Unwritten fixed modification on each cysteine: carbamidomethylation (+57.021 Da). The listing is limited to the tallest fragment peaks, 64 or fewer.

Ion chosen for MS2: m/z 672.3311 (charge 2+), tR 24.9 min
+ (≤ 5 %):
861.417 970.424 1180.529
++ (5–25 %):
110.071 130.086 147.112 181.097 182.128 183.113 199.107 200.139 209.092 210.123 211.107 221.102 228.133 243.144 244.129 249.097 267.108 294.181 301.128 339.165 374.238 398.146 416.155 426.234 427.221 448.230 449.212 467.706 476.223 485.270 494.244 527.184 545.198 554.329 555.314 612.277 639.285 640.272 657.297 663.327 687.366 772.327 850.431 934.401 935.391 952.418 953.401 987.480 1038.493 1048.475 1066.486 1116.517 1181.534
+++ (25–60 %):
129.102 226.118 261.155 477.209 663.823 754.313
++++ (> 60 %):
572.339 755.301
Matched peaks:
110.071 imm H
129.102 y1-H2O
130.086 y1-NH3
147.112 y1
181.097 internal PT-H2O
199.107 internal PT
200.139 a2
210.123 b2-H2O
211.107 b2-NH3
228.133 b2
243.144 y2-H2O
244.129 y2-NH3
249.097 internal EH-H2O
261.155 y2
267.108 internal EH
301.128 internal HY
339.165 b3-H2O
374.238 y3
416.155 internal HYD
426.234 internal PTIN
476.223 b4-H2O
477.209 b4-NH3
545.198 internal EHYD
554.329 y5-H2O
555.314 y5-NH3
572.339 y5
639.285 b5-H2O
640.272 b5-NH3
657.297 b5
663.327 precursor-H2O++
663.823 precursor-NH3++
687.366 y6
754.313 b6-H2O
755.301 b6-NH3
772.327 b6
850.431 y7
952.418 b8-H2O
953.401 b8-NH3
970.424 b8
987.480 y8
1066.486 b9-NH3
1180.529 b10-NH3
1181.534 b10-NH3 13C
Proposed peptide: QVEHYDPTINK [secure, 99%]
Calculated mass: 1342.6517 Da
Error: -3.0 ppm
Intensity explained: 76%
Bond coverage: 8 of 10
Observed mass: 1342.648 Da

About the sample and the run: This sample is of Homo sapiens origin. The proteins were cleaved with trypsin. MS2 fragmentation method: HCD.